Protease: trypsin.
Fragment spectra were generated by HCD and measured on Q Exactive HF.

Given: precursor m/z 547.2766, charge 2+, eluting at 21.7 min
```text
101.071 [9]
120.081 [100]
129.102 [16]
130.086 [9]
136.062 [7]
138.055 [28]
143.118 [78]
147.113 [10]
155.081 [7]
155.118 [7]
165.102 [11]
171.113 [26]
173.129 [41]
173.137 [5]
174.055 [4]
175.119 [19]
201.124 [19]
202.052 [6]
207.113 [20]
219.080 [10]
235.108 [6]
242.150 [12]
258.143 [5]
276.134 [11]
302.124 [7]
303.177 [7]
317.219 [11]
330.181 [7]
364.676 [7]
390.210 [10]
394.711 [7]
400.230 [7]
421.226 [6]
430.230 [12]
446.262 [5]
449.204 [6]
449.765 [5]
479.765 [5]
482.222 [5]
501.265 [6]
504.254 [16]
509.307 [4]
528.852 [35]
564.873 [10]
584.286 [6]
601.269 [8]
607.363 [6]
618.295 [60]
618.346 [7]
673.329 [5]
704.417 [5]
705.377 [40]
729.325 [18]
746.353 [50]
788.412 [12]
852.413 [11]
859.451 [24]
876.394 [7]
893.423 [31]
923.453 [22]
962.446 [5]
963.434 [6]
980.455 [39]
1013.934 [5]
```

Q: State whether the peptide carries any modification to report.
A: The answer is no.

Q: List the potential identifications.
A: LSFQNNSQR (prob. 0.90)

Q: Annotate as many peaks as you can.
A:
ion	m/z
immonium F	120.081
y5	618.295
y6	746.353
a2	173.129
y8	980.455
y7	893.423
internal SF-28	207.113
b2	201.124
y1	175.119
y6-17	729.325
y4	504.254
internal FQ	276.134
y3	390.210
immonium Q	101.071
y5-17	601.269
y2	303.177
b3-18	330.181
y7-17	876.394
y6-18(2+)	364.676
internal SF	235.108
y8-17	963.434
y8-17(2+)	482.222
y8-18	962.446

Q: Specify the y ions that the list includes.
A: y1, y2, y3, y4, y5, y6, y7 and y8.

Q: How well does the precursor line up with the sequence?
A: Compared with the calculated m/z (547.2729), the error amounts to +6.8 ppm.

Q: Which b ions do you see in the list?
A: b2.